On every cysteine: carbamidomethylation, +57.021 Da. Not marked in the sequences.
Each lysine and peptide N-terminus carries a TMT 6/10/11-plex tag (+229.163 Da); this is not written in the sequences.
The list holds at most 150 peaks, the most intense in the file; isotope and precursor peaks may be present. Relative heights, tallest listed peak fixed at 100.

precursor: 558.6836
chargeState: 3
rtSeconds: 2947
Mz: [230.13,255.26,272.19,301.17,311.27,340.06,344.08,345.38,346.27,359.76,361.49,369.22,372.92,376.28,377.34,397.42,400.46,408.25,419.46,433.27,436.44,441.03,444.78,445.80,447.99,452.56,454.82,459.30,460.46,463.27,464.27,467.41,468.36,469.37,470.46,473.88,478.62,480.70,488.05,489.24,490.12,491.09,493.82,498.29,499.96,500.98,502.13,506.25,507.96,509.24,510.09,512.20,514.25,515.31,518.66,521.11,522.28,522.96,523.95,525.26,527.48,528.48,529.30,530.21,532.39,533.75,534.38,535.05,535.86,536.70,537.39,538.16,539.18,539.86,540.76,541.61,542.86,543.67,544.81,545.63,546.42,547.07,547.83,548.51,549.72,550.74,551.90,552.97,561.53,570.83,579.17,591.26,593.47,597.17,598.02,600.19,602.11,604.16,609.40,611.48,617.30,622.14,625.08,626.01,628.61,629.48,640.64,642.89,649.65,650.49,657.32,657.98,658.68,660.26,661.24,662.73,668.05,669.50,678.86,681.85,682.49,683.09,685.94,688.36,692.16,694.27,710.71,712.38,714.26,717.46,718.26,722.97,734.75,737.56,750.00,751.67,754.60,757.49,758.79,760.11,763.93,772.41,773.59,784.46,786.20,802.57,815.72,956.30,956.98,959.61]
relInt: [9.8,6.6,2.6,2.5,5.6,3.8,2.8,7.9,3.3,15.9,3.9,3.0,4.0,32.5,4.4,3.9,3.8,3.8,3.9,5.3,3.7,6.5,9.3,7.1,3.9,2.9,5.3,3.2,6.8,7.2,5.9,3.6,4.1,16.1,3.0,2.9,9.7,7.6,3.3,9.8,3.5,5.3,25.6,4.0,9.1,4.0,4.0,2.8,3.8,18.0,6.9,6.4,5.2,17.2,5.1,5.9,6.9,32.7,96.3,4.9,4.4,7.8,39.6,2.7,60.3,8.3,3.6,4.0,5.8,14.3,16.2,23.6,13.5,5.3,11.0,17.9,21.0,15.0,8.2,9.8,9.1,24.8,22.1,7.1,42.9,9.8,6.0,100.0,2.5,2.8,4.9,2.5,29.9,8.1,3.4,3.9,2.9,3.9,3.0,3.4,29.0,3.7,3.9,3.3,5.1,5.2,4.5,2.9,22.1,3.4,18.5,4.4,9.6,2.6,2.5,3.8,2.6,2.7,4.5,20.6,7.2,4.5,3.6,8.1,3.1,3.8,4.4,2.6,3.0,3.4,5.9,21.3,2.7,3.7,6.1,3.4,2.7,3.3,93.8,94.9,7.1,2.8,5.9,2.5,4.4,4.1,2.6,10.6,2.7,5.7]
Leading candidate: MKPGNAGAIK
Match confidence: strong, 95%
Mass error: +1.4 ppm
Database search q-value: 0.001
Protein match: CST complex subunit CTC1 (Ctc1, Q5SUQ9)
Location: 912-921
Protein's organism: Mus musculus
Measured neutral mass: 1673.029 Da
Ions assigned: 552.97 = precursor-H2O+++ | 529.30 = b6++ | 376.28 = y1 | 593.47 = b8++ | 617.30 = y4 | 493.82 = b5++ | 657.32 = y9++ | 359.76 = b2++ | 489.24 = y2 | 688.36 = y5 | 377.34 = y1 isotope | 802.57 = y6 | 490.12 = y2 isotope

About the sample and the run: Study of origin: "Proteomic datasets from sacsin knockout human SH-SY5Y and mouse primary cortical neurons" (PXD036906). Species sampled: Mus musculus. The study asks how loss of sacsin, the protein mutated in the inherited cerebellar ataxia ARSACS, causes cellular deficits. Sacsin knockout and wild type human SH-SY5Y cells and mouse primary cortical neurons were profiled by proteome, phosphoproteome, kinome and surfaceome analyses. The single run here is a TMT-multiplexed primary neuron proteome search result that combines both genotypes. Protease for the digest: trypsin. Fragmentation used: CID. Expect fragment mass errors of up to 0.5 m/z.